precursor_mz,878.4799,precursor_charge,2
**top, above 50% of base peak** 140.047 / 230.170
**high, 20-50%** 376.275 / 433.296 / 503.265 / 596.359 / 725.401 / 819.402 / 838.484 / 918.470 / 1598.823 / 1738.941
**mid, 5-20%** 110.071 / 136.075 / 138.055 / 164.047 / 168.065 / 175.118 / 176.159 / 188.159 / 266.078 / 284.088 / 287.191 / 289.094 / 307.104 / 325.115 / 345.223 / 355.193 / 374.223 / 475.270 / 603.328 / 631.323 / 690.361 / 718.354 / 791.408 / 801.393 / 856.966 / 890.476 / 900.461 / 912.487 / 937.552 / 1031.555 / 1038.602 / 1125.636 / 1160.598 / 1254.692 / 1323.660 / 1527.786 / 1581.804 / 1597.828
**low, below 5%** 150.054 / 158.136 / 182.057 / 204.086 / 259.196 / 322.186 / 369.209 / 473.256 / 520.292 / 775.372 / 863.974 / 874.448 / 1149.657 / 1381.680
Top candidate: (+229.16)-GSEQSTVIEYGK(+229.16)
Estimated confidence: 99%
Modified residues: a TMT 6/10/11-plex tag on the N-terminus and a TMT 6/10/11-plex tag on K12; Theoretical neutral mass: 1754.9456 Da; Error: -0.2 ppm; Share of listed intensity explained: 59%; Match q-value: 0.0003; From protein: MACPF domain-containing protein (NEMVEDRAFT_v1g196264, A7RF42); Residues: 670-681; Precursor neutral mass: 1754.945 Da; Order taken from the database: none
Identified fragments: Y immonium at 136.08; tag ion at 230.17; a1 at 259.20; b1 at 287.19; b2 at 374.22; y1 at 376.28; y2 at 433.30; a3 at 475.27; b3 at 503.27; y3 at 596.36; a4 at 603.33; b4 at 631.32; a5 at 690.36; b5 at 718.35; y4 at 725.40; a6 at 791.41; b6-H2O at 801.39; b6 at 819.40; y5 at 838.48; a7 at 890.48; b7-H2O at 900.46; b7 at 918.47; y6 at 937.55; b8 at 1031.56; y7 at 1038.60; y8 at 1125.64; b9 at 1160.60; b10 at 1323.66

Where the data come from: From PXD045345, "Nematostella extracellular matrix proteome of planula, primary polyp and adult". This sample is of Nematostella vectensis origin. Sample details: material: decellularized mesoglea (extracellular matrix). Digestion protease: trypsin. Instrument used: Q Exactive.